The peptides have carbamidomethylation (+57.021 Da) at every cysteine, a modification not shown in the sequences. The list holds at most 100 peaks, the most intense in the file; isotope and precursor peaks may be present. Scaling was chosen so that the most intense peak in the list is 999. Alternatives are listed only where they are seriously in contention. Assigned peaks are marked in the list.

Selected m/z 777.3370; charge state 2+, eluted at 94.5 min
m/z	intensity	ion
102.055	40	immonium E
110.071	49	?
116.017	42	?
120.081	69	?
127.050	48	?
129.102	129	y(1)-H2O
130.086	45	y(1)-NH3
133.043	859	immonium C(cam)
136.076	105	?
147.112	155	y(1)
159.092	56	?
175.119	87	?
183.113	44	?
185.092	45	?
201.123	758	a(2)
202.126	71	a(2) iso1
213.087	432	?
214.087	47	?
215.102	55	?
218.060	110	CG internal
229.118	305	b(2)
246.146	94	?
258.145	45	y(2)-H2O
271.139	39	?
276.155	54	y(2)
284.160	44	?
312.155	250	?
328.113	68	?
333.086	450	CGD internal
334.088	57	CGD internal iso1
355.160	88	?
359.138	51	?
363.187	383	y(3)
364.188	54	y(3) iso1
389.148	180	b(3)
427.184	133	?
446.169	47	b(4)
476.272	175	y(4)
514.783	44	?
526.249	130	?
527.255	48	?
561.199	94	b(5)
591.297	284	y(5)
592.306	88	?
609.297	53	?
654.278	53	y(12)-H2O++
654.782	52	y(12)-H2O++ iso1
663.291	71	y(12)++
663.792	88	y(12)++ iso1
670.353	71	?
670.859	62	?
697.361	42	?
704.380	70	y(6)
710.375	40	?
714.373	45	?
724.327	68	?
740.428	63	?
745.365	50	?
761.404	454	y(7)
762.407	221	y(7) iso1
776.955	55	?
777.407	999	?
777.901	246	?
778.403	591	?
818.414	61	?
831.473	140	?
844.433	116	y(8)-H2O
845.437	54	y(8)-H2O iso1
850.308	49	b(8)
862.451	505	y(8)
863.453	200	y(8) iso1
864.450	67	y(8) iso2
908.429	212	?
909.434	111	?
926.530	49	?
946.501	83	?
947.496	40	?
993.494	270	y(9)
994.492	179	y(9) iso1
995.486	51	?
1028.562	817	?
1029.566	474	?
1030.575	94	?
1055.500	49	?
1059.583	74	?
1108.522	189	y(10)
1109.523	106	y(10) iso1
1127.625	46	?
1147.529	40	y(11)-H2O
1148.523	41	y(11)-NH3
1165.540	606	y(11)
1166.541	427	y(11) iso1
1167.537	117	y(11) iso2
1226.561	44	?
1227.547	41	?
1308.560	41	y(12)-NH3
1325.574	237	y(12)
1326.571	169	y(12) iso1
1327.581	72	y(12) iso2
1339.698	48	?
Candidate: DLCGDMTGIDISEK (0.90)
Mods: only the fixed ones; Monoisotopic mass: 1552.6749 Da; Error: -9.9 ppm; Bonds covered: 12 of 13; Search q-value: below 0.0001; Precursor neutral mass: 1552.659 Da
Probable co-eluting peptide: VDPDVPIEDVAGTVK (2+, m/z 777.41): 215.102: b(2), 312.155: b(3), 427.184: b(4), 526.249: b(5), 1028.562: y(10), 1127.625: y(11)

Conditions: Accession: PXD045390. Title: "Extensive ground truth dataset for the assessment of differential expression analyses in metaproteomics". Digested with trypsin. Spectra were recorded on Orbitrap Exploris 480 using HCD fragmentation.